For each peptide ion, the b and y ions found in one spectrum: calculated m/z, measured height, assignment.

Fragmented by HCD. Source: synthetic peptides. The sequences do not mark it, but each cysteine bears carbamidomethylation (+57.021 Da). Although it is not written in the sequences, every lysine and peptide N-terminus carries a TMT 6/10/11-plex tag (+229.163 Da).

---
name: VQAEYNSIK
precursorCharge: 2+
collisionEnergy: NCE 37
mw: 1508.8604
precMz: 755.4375
mz: [329.24, 376.28, 457.30, 489.36, 528.33, 576.39, 657.38, 690.43, 820.44, 853.50, 934.48, 982.54, 1021.52, 1053.58, 1134.60, 1181.64]
i: [829, 999, 709, 310, 360, 360, 669, 300, 270, 290, 340, 170, 300, 200, 110, 200]
assignment: ["b1", "y1", "b2", "y2", "b3", "y3", "b4", "y4", "b5", "y5", "b6", "y6", "b7", "y7", "b8", "y8"]

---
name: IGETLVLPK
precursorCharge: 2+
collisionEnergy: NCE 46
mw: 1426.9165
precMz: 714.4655
mz: [343.25, 376.28, 400.28, 473.33, 529.32, 586.41, 630.37, 685.48, 743.45, 842.52, 955.60]
i: [270, 330, 170, 999, 470, 100, 749, 20, 619, 270, 40]
assignment: ["b1", "y1", "b2", "y2", "b3", "y3", "b4", "y4", "b5", "b6", "b7"]

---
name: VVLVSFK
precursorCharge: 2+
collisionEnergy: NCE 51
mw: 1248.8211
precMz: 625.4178
mz: [329.24, 376.28, 428.31, 523.34, 541.39, 610.38, 640.46, 709.44, 727.49, 822.53]
i: [999, 180, 689, 80, 300, 120, 50, 40, 10, 20]
assignment: ["b1", "y1", "b2", "y2", "b3", "y3", "b4", "y4", "b5", "y5"]

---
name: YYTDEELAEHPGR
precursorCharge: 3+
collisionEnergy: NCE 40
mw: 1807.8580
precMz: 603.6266
mz: [175.12, 232.14, 233.63, 298.15, 329.19, 333.67, 390.21, 393.23, 466.25, 556.30, 595.29, 657.34, 666.33, 772.37, 779.42, 901.41, 908.46, 1030.46, 1037.50, 1143.54, 1214.58]
i: [350, 70, 120, 10, 999, 50, 30, 390, 549, 290, 280, 210, 529, 919, 200, 500, 40, 420, 20, 60, 20]
assignment: ["y1", "y2", "y4^2", "y5^2", "y3", "y6^2", "y7^2", "b1", "y4", "b2", "y5", "b3", "y6", "b4", "y7", "b5", "y8", "b6", "y9", "b7", "b8"]

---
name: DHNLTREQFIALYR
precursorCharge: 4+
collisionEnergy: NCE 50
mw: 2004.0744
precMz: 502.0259
mz: [175.12, 241.63, 298.65, 338.18, 345.20, 355.20, 365.86, 405.72, 451.27, 482.26, 483.77, 522.30, 548.29, 596.30, 598.33, 612.32, 635.39, 709.38, 742.40, 782.46, 810.43, 910.51, 1039.56]
i: [589, 160, 280, 190, 999, 40, 10, 20, 140, 380, 80, 400, 90, 150, 120, 60, 70, 60, 20, 40, 50, 30, 40]
assignment: ["y1", "b2^2", "b3^2", "y2", "b1", "b4^2", "b7^3", "b5^2", "y3", "b2", "b6^2", "y4", "b7^2", "b3", "y9^2", "b8^2", "y5", "b4", "b10^2", "y6", "b5", "y7", "y8"]

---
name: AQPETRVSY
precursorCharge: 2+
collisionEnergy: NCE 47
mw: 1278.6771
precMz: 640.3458
mz: [182.08, 269.11, 301.21, 429.27, 456.76, 524.28, 526.32, 625.33, 655.36, 754.37, 756.41, 851.43, 979.48]
i: [130, 110, 569, 999, 40, 60, 20, 280, 300, 50, 100, 160, 30]
assignment: ["y1", "y2", "b1", "b2", "b6^2", "y4", "b3", "y5", "b4", "y6", "b5", "y7", "y8"]

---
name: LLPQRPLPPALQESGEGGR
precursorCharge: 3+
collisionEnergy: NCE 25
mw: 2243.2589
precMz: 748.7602
mz: [175.12, 232.14, 289.16, 343.25, 419.28, 456.34, 524.35, 562.26, 572.87, 599.30, 656.92, 713.46, 777.49, 842.01, 885.53, 894.97, 951.51, 978.56, 1007.07, 1035.58, 1197.59, 1407.72]
i: [90, 70, 440, 250, 999, 420, 400, 360, 120, 390, 130, 90, 170, 739, 100, 579, 599, 809, 100, 130, 400, 360]
assignment: ["y1", "y2", "y3", "b1", "b5^2", "b2", "b7^2", "y6", "b8^2", "y12^2", "b10^2", "b11^2", "b12^2", "b13^2", "b14^2", "y17^2", "y18^2", "b16^2", "b17^2", "b18^2", "y12", "y14"]

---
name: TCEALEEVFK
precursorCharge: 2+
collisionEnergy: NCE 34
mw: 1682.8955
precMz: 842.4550
mz: [331.22, 376.28, 491.25, 523.34, 620.29, 622.41, 691.33, 751.46, 804.41, 880.50, 933.45, 993.58, 1062.50, 1064.62, 1161.57, 1193.66, 1308.63, 1353.69]
i: [460, 999, 220, 819, 589, 480, 579, 450, 460, 380, 450, 180, 430, 180, 310, 80, 120, 100]
assignment: ["b1", "y1", "b2", "y2", "b3", "y3", "b4", "y4", "b5", "y5", "b6", "y6", "b7", "y7", "b8", "y8", "b9", "y9"]

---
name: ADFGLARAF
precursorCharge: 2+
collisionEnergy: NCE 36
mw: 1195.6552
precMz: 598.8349
mz: [166.09, 237.12, 301.21, 393.22, 416.23, 464.26, 480.78, 516.30, 563.30, 577.35, 620.32, 634.37, 733.41, 781.44, 804.45, 896.46]
i: [150, 110, 130, 50, 679, 40, 410, 60, 120, 20, 679, 240, 699, 999, 320, 210]
assignment: ["y1", "y2", "b1", "y3", "b2", "y4", "b7^2", "b8^2", "b3", "y5", "b4", "y6", "b5", "y7", "b6", "y8"]